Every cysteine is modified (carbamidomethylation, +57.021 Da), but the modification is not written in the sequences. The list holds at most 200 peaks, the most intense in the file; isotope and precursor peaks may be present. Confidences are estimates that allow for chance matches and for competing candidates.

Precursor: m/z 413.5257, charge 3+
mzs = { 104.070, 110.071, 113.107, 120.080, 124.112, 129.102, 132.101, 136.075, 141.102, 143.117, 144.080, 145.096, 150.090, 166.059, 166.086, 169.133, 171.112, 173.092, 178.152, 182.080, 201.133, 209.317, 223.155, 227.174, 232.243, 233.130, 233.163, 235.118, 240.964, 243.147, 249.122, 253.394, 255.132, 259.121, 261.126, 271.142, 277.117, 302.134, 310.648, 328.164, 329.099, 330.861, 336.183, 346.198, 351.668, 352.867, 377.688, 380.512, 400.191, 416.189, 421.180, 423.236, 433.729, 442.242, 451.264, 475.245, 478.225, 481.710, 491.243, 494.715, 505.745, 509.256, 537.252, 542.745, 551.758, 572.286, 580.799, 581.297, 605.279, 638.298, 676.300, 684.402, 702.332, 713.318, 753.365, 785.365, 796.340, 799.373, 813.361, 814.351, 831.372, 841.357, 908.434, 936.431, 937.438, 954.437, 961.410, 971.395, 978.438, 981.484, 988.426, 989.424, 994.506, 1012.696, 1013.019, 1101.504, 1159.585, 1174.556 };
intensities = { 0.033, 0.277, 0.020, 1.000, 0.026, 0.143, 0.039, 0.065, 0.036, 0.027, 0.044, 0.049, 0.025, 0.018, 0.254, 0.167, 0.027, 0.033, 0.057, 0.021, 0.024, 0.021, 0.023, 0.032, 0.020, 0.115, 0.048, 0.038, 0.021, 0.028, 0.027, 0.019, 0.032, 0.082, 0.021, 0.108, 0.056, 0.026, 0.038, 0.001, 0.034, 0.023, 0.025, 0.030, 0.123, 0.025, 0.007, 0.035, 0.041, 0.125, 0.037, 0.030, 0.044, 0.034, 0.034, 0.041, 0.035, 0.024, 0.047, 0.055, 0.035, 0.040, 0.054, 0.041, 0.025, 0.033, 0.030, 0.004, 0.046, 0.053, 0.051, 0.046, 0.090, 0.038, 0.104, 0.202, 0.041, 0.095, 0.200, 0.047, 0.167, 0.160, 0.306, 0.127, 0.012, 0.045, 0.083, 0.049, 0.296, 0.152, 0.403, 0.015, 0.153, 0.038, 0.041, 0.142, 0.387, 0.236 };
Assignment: M[+15.9949]LFEERNHF
P(correct): 99%
Explained intensity: 36%; From protein: Chromosome-associated kinesin KIF4A (KIF4A, O95239); Protein positions: 901-909; Measured neutral mass: 1237.555 Da; Order not shown by the fragments: M1-L2, E5-H8
Labelled peaks: 110.071 (immonium H); 120.080 (immonium F); 166.086 (y1); 233.130 (a2); 261.126 (b2); 351.668 (y5^2+); 400.191 (int ERN); 416.189 (y6^2+); 537.252 (int ERNH); 702.332 (y5); 813.361 (y6-H2O); 814.351 (y6-NH3); 831.372 (y6); 961.410 (y7-NH3); 978.438 (y7)

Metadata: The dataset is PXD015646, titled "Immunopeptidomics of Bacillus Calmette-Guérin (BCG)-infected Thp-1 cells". Sample details: organism: Homo sapiens infected with Mycobacterium bovis BCG; strain: THP-1; material: macrophage-like cells (PMA-differentiated); treatment: infection with BCG-GFP; extract: HLA class I-bound peptides (W6/32 immunoprecipitation); fraction: pooled even HPLC fractions. Note that the peptides were measured with no protease digestion. MS instrument: Orbitrap Fusion Lumos.